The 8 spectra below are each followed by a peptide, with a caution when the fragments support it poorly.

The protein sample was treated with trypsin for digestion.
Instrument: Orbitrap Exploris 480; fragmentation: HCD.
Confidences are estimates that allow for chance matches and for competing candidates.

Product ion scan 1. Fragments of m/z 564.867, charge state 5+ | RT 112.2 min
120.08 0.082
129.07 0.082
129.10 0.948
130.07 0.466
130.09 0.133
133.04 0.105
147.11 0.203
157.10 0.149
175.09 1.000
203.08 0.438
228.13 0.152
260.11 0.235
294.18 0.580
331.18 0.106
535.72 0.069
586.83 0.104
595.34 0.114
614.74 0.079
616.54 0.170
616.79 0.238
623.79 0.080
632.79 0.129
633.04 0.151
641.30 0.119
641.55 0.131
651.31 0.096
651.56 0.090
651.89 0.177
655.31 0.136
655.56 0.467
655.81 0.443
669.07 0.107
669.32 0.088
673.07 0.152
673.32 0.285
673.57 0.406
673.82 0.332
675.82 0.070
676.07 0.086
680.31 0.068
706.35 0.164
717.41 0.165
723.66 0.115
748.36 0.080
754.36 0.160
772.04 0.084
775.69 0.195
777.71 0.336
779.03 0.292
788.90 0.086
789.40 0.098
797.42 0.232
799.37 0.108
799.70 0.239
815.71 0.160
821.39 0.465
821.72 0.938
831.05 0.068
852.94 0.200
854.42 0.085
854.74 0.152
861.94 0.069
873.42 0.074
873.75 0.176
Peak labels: 120.08 [imm. F], 129.10 [y1-H2O], 130.09 [y1-NH3], 133.04 [imm. C(cam)], 147.11 [y1], 175.09 [a2], 203.08 [b2], 228.13 [int. AGV], 260.11 [b3], 294.18 [y2], 586.83 [y10-NH3(2+)], 595.34 [y10(2+)], 651.89 [y11(2+)], 717.41 [y12(2+)], 777.71 [y20(3+)], 788.90 [y13-NH3(2+)], 789.40 [y13-NH3(2+) 13C], 797.42 [y13(2+)], 821.39 [y21(3+)], 821.72 [y21(3+) 13C], 854.42 [y22(3+)], 873.42 [y23(3+)], 873.75 [y23(3+) 13C]
Likeliest peptide: MAGVMAQC[+57.0215]GGLEC[+57.0215]MLNRLAGIRDFK + a sodium ion in place of a proton (+21.982 Da) (site open)
Probability: 40%
Other contenders: anything else [60%]
Neutral mass: 2819.299 Da

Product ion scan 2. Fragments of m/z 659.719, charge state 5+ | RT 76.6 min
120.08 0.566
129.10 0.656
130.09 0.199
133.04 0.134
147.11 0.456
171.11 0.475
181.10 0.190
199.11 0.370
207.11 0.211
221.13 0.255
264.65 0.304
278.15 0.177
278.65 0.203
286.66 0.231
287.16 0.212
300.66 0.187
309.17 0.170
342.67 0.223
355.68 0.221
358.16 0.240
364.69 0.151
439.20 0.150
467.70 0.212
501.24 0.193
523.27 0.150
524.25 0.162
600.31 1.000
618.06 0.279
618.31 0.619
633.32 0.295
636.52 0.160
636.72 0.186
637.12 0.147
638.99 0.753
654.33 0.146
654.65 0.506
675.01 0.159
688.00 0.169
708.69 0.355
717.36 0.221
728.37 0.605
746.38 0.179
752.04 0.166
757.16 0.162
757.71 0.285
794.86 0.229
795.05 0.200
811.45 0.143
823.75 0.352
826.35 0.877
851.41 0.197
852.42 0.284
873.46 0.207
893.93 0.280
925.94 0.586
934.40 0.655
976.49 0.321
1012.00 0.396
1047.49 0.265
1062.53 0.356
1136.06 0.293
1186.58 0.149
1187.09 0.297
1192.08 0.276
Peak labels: 120.08 [imm. F], 129.10 [y1-H2O], 130.09 [y1-NH3], 133.04 [imm. C(cam)], 147.11 [y1], 171.11 [int. LG], 181.10 [int. PT-H2O], 199.11 [int. PT], 300.66 [b6-H3PO4(2+)], 364.69 [b7-H3PO4(2+)], 439.20 [y8(2+)], 467.70 [y9(2+)], 501.24 [b5-H3PO4], 523.27 [y5], 524.25 [y10(2+)], 600.31 [b6-H3PO4], 675.01 [y19(3+)], 708.69 [y20(3+)], 717.36 [y7], 728.37 [b7-H3PO4], 757.71 [y21(3+)], 823.75 [y23(3+)], 826.35 [b7], 934.40 [y9], 976.49 [y18(2+)], 1012.00 [y19(2+)], 1047.49 [y10], 1062.53 [y20(2+)], 1136.06 [y21(2+)], 1186.58 [y22(2+)], 1187.09 [y22(2+) 13C]
Likeliest peptide: SSRTS[+79.9663]VQPTFTASQYRALSVLGC[+57.0215]GHTSSTK
Probability: 40%
Other contenders: SS[+79.9663]RTSVQPTFTASQYRALSVLGC[+57.0215]GHTSSTK [25%]; S[+79.9663]SRTSVQPTFTASQYRALSVLGC[+57.0215]GHTSSTK [20%]; SSRT[+79.9663]SVQPTFTASQYRALSVLGC[+57.0215]GHTSSTK [10%]
Positional isomers that this scan does not fully resolve.
Neutral mass: 3293.559 Da

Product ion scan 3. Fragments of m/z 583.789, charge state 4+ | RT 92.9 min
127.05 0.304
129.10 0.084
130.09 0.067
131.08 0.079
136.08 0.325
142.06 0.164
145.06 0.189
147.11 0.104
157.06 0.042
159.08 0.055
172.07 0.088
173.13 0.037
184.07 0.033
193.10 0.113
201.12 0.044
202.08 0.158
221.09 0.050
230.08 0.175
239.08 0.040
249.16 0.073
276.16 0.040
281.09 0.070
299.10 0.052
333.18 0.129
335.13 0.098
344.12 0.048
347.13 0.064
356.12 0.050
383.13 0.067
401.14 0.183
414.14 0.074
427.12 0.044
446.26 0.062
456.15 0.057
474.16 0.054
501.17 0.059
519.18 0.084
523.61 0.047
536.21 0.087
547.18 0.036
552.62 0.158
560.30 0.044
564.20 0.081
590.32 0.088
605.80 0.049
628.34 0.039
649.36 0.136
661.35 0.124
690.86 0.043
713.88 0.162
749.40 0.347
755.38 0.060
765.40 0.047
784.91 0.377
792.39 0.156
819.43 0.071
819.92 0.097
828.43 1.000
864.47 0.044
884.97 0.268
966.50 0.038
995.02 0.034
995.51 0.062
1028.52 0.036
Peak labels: 129.10 [y1-H2O], 130.09 [y1-NH3], 131.08 [int. SA-CO], 136.08 [imm. Y], 145.06 [a1], 147.11 [y1], 159.08 [int. SA], 172.07 [int. GN], 173.13 [int. IS-CO], 193.10 [int. GY-CO], 201.12 [int. IS], 202.08 [a2], 221.09 [int. GY], 230.08 [b2], 276.16 [y2], 333.18 [y3], 335.13 [int. NGY], 344.12 [b3], 383.13 [b4-H2O], 401.14 [b4], 446.26 [y4], 523.61 [y14(3+)], 536.21 [a5], 547.18 [b5-NH3], 552.62 [y15(3+)], 560.30 [y5], 564.20 [b5], 590.32 [y16(3+)], 649.36 [y11(2+)], 661.35 [y6], 713.88 [y12(2+)], 749.40 [y13(2+)], 784.91 [y14(2+)], 792.39 [y7], 819.43 [y15-H2O(2+)], 819.92 [y15-NH3(2+)], 828.43 [y15(2+)], 884.97 [y16(2+)], 966.50 [y17(2+)], 995.02 [y18(2+)], 995.51 [y18(2+) 13C], 1028.52 [y9]
Likeliest peptide: [+57.0215]-DGNGYISAAELRHVMTNLGEK
Probability: 65%
Other contenders: D[+57.0215]GNGYISAAELRHVMTNLGEK [10%]; anything else [25%]
Positional isomers that this scan does not fully resolve.
Neutral mass: 2331.127 Da

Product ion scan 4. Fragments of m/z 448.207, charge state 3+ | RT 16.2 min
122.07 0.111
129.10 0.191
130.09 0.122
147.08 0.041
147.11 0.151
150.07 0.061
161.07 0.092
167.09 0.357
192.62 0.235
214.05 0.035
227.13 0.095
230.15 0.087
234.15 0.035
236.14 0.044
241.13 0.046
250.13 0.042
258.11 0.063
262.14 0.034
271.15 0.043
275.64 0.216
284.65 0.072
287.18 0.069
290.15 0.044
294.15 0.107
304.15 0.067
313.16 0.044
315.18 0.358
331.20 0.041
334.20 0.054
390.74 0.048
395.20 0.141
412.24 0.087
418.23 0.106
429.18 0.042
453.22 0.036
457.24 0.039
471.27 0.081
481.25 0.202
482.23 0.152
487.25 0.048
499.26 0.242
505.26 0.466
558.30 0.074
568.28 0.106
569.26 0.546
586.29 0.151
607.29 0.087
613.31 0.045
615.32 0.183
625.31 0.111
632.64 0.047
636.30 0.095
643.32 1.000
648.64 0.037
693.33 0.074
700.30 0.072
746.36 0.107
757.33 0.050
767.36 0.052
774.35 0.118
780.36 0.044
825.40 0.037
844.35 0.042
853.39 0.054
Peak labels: 129.10 [y1-H2O], 130.09 [y1-NH3], 147.11 [y1], 230.15 [y2-CH4SO], 241.13 [b4-H2O(2+)], 250.13 [b4(2+)], 284.65 [b5-H2O(2+)], 287.18 [a2], 294.15 [y2], 313.16 [b6-H2O(2+)], 315.18 [b2], 331.20 [y3-CH4SO], 395.20 [y3], 418.23 [y4-CH4SO], 471.27 [a4], 481.25 [b4-H2O], 482.23 [y4], 499.26 [b4], 505.26 [y5-CH4SO], 558.30 [a5], 568.28 [b5-H2O], 569.26 [y5], 586.29 [b5], 615.32 [a6], 625.31 [b6-H2O], 636.30 [y6-CH4SO], 643.32 [b6], 693.33 [y7-CH4SO], 700.30 [y6], 746.36 [a7], 757.33 [y7], 774.35 [b7], 780.36 [y8-CH4SO], 844.35 [y8]
Likeliest peptide: [+57.0215]-RTPSSGMSSTM[+15.9949]K
Probability: 75%
Other contenders: anything else [25%]
Neutral mass: 1341.599 Da

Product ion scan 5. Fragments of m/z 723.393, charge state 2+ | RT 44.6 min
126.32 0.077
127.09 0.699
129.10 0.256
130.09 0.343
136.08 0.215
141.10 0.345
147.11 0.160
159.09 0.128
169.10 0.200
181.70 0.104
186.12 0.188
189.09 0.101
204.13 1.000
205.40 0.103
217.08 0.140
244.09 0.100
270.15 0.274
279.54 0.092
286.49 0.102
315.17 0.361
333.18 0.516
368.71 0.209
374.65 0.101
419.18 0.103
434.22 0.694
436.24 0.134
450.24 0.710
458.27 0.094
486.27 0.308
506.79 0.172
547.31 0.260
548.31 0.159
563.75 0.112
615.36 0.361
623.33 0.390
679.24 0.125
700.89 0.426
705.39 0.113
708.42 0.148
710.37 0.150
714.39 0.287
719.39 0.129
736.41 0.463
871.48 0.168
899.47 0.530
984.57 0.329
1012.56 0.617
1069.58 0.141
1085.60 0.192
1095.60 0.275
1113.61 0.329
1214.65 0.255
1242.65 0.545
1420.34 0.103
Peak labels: 129.10 [y1-H2O], 130.09 [y1-NH3], 136.08 [imm. Y], 147.11 [y1], 189.09 [a2], 217.08 [b2], 315.17 [y2-H2O], 333.18 [y2], 368.71 [b6(2+)], 434.22 [y3], 450.24 [b7(2+)], 458.27 [a4], 486.27 [b4], 506.79 [b8(2+)], 547.31 [y4], 548.31 [b9-H2O(2+)], 615.36 [y9(2+)], 623.33 [b5], 708.42 [a6], 710.37 [y5], 714.39 [p-H2O(2+)], 719.39 [b6-NH3], 736.41 [b6], 871.48 [a7], 899.47 [b7], 984.57 [a8], 1012.56 [b8], 1095.60 [b9-H2O], 1113.61 [b9]
Likeliest peptide: SELRHLYLTE[+57.0215]K
Probability: 50%
Other contenders: SELRHLYLTEK[+57.0215] [25%]; anything else [25%]
Positional isomers that this scan does not fully resolve.
Neutral mass: 1444.771 Da

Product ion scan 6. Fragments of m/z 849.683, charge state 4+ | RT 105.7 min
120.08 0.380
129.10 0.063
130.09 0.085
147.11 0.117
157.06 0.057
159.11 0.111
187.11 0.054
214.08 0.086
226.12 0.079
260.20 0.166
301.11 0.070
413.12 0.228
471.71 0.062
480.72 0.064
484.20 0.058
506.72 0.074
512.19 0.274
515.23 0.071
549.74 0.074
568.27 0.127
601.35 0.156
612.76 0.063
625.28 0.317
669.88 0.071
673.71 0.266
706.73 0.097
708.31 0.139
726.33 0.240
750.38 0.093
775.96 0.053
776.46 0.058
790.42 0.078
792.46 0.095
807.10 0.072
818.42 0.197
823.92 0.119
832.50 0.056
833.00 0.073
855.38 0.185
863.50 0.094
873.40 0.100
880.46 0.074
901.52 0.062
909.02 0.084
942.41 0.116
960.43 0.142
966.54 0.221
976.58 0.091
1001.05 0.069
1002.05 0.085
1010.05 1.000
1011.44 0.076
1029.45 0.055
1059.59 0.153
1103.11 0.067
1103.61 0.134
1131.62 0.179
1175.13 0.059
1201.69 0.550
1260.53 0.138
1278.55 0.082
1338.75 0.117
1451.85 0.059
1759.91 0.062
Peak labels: 120.08 [imm. F], 129.10 [y1-H2O], 130.09 [y1-NH3], 147.11 [y1], 159.11 [int. SV-CO], 187.11 [int. SV], 226.12 [int. PQ], 260.20 [y2], 413.12 [b3], 471.71 [b8-H2O(2+)], 480.72 [b8(2+)], 484.20 [a4], 512.19 [b4], 515.23 [b9-H2O(2+)], 601.35 [y11(2+)], 625.28 [b5], 669.88 [y12(2+)], 673.71 [y18(3+)], 706.73 [y19(3+)], 708.31 [b6-H2O], 726.33 [b6], 775.96 [y14(2+)], 776.46 [y14(2+) 13C], 792.46 [y7], 832.50 [y15(2+)], 833.00 [y15(2+) 13C], 855.38 [b7-H2O], 863.50 [y8], 873.40 [b7], 909.02 [y16(2+)], 942.41 [b8-H2O], 960.43 [b8], 966.54 [y17(2+)], 976.58 [y9], 1001.05 [y18-H2O(2+)], 1010.05 [y18(2+)], 1029.45 [b9-H2O], 1059.59 [y19(2+)], 1103.11 [y20(2+)], 1103.61 [y20(2+) 13C], 1131.62 [y21(2+)], 1175.13 [y22(2+)], 1201.69 [y11], 1260.53 [b12-H2O], 1278.55 [b12], 1338.75 [y12], 1451.85 [y13]
Likeliest peptide: DC[+57.0215]HVLTFSSSGSVSDH[+15.9949]LVLHPQLATGNFIIK
Probability: 90%
PTMs: carbamidomethylation on C2 and oxidation on H16
Neutral mass: 3394.703 Da

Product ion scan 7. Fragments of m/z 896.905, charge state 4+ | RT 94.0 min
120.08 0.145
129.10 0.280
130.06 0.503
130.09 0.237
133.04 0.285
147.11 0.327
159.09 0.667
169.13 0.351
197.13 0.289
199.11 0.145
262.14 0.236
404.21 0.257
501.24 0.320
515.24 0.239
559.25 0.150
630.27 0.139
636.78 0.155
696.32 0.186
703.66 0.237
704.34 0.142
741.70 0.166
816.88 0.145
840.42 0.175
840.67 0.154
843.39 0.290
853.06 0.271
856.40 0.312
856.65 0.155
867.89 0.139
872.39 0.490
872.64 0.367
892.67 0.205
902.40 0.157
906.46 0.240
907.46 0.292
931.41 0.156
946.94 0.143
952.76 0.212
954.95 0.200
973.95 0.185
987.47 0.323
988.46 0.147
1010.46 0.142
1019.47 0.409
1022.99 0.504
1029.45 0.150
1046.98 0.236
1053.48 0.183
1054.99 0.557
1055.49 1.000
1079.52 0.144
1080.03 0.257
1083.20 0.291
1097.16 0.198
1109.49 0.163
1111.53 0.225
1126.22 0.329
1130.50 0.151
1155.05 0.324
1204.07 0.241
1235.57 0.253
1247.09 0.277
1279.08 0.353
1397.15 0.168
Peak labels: 129.10 [y1-H2O], 130.09 [y1-NH3], 133.04 [imm. C(cam)], 147.11 [y1], 159.09 [imm. W], 169.13 [a2], 197.13 [b2], 262.14 [y2], 404.21 [y4], 515.24 [y5-H2O], 630.27 [int. PTSNTE], 696.32 [y6], 703.66 [y17(3+)], 816.88 [y13(2+)], 843.39 [b9], 906.46 [y8], 952.76 [y24(3+)], 954.95 [y15(2+)], 987.47 [y16-CH4SO(2+)], 1010.46 [y16-H2O(2+)], 1019.47 [y16(2+)], 1029.45 [b10], 1053.48 [y9], 1054.99 [b19(2+)], 1055.49 [b19(2+) 13C], 1111.53 [y18(2+)], 1155.05 [y19(2+)]
Likeliest peptide: VPTSNTEGGWSC[+57.0215]SLAEYIRH[+57.0215]NDM[+15.9949]PIYEAADK
Probability: 60%
Other contenders: VPTSNTEGGWSC[+57.0215]SLAEYIRHND[+57.0215]M[+15.9949]PIYEAADK [10%]; anything else [30%]
Positional isomers that this scan does not fully resolve.
Neutral mass: 3583.591 Da

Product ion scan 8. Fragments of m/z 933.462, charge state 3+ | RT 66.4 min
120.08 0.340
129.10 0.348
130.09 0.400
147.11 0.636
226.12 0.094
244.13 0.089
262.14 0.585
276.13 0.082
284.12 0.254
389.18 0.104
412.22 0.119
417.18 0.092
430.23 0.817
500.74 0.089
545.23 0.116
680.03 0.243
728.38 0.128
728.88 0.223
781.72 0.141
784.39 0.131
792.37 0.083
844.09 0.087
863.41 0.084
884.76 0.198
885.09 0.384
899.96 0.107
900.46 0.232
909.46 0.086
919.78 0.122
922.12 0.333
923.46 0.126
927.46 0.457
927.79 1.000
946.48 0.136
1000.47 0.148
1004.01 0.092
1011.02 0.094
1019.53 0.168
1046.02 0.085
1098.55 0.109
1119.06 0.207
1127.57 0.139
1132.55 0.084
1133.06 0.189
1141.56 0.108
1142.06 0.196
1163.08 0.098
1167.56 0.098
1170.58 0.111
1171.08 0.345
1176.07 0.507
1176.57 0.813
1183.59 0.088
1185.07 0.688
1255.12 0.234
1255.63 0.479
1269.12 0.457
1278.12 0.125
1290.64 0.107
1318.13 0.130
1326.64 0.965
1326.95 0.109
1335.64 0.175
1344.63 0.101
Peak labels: 120.08 [imm. F], 129.10 [y1-H2O], 130.09 [y1-NH3], 147.11 [y1], 244.13 [y2-H2O], 262.14 [y2], 276.13 [int. FQ], 284.12 [int. PAD], 389.18 [a4], 412.22 [y4-H2O], 417.18 [b4], 430.23 [y4], 500.74 [y10(2+)], 545.23 [b5], 728.38 [y14(2+)], 728.88 [y14(2+) 13C], 784.39 [y15-NH3(2+)], 792.37 [y8], 863.41 [y9], 899.96 [b16(2+)], 927.46 [p-H2O(3+)], 927.79 [p-NH3(3+)], 1000.47 [y10], 1004.01 [b18(2+)], 1011.02 [y19-NH3(2+)], 1019.53 [y19(2+)], 1119.06 [y21-NH3(2+)], 1132.55 [b21-H2O(2+)], 1133.06 [b21-NH3(2+)], 1141.56 [b21(2+)], 1142.06 [b21(2+) 13C], 1176.07 [b22-H2O(2+)], 1176.57 [b22-NH3(2+)], 1185.07 [b22(2+)], 1255.63 [y12], 1269.12 [b24(2+)], 1318.13 [b25-NH3(2+)], 1326.64 [b25(2+)], 1335.64 [y25-NH3(2+)]
Likeliest peptide: [-18.0106]-ESAFQSEPRISESLVRHASTSSPADK
Probability: 55%
Other contenders: anything else [45%]
Neutral mass: 2797.364 Da